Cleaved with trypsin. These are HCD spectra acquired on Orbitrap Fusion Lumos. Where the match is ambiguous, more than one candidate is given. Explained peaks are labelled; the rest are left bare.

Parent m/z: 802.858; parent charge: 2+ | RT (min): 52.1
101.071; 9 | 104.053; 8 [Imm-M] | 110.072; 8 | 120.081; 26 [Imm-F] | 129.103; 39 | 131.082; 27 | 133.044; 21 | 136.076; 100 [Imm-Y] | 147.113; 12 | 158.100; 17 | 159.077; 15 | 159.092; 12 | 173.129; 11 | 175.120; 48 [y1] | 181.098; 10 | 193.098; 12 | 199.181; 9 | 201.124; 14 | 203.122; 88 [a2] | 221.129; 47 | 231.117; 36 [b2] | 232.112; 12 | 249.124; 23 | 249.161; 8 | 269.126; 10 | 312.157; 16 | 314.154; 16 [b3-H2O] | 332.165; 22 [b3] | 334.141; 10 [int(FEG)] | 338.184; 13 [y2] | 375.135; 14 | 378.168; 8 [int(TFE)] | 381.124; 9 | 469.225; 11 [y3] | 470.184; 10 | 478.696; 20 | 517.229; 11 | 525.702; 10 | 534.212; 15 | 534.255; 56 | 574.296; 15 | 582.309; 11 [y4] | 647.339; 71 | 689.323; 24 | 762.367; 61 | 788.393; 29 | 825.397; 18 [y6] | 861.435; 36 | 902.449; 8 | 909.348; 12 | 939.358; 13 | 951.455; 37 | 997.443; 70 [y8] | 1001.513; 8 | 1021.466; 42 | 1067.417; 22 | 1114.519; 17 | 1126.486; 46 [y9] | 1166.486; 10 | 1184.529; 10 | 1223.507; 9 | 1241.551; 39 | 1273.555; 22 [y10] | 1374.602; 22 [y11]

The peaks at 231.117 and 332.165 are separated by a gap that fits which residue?
Subtraction gives 101.048, which matches the residue mass of threonine (T) (101.048).

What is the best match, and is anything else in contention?
MVTFEGDNELMYR
Reliability: 99%
Could also be: -

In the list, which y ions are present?
y1, y2, y3, y4, y6, y8, y9, y10 and y11.

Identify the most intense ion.
mz=136.076; ion=Imm-Y; description=the immonium ion of tyrosine

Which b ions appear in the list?
b2 and b3.